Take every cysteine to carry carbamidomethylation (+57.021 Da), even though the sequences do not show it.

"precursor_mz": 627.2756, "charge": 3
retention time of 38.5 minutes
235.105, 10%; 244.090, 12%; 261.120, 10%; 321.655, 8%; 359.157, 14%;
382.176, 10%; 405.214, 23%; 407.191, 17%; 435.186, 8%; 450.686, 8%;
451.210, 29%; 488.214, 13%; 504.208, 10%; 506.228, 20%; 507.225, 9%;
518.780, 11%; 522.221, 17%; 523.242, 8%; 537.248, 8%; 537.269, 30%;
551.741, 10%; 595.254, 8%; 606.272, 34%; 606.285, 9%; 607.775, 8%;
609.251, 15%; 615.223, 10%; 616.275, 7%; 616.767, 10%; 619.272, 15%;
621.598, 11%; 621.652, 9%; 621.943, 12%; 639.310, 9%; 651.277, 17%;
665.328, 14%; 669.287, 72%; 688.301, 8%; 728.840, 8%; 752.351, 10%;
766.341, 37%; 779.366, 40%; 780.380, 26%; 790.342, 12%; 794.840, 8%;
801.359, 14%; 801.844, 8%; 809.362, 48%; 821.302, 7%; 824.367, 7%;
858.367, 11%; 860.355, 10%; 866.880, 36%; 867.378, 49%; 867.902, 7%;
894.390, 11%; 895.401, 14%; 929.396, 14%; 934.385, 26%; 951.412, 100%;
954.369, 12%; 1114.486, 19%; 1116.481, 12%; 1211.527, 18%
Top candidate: FDDKYPYGDNQDQFK [confident]
Modifications: none
Precursor mass error: -0.6 ppm
Share of listed intensity explained: 63%
Bond coverage: 10 of 14
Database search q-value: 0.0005
Peaks accounted for:
235.105, 10% (a2); 244.090, 12% (unassigned); 261.120, 10% (unassigned); 321.655, 8% (unassigned); 359.157, 14% (int(DDK));
382.176, 10% (unassigned); 405.214, 23% (y3-NH3); 407.191, 17% (int(DKY)); 435.186, 8% (unassigned); 450.686, 8% (unassigned);
451.210, 29% (unassigned); 488.214, 13% (b4-H2O); 504.208, 10% (unassigned); 506.228, 20% (b4); 507.225, 9% (unassigned);
518.780, 11% (unassigned); 522.221, 17% (int(DDKY)); 523.242, 8% (unassigned); 537.248, 8% (unassigned); 537.269, 30% (y4);
551.741, 10% (unassigned); 595.254, 8% (unassigned); 606.272, 34% (y10++); 606.285, 9% (unassigned); 607.775, 8% (unassigned);
609.251, 15% (unassigned); 615.223, 10% (unassigned); 616.275, 7% (unassigned); 616.767, 10% (unassigned); 619.272, 15% (unassigned);
621.598, 11% (precursor-NH3+++); 621.652, 9% (unassigned); 621.943, 12% (unassigned); 639.310, 9% (unassigned); 651.277, 17% (b5-H2O);
665.328, 14% (y5); 669.287, 72% (b5); 688.301, 8% (unassigned); 728.840, 8% (unassigned); 752.351, 10% (unassigned);
766.341, 37% (b6); 779.366, 40% (y6); 780.380, 26% (unassigned); 790.342, 12% (unassigned); 794.840, 8% (unassigned);
801.359, 14% (unassigned); 801.844, 8% (unassigned); 809.362, 48% (y13++); 821.302, 7% (unassigned); 824.367, 7% (unassigned);
858.367, 11% (b14-H2O++); 860.355, 10% (unassigned); 866.880, 36% (y14++); 867.378, 49% (y14++ iso1); 867.902, 7% (unassigned);
894.390, 11% (y7); 895.401, 14% (unassigned); 929.396, 14% (b7); 934.385, 26% (y8-NH3); 951.412, 100% (y8);
954.369, 12% (unassigned); 1114.486, 19% (y9); 1116.481, 12% (unassigned); 1211.527, 18% (y10)

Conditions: The sample was taken from Adineta vaga. Proteins were subjected to digestion with trypsin. Acquired on timsTOF Pro.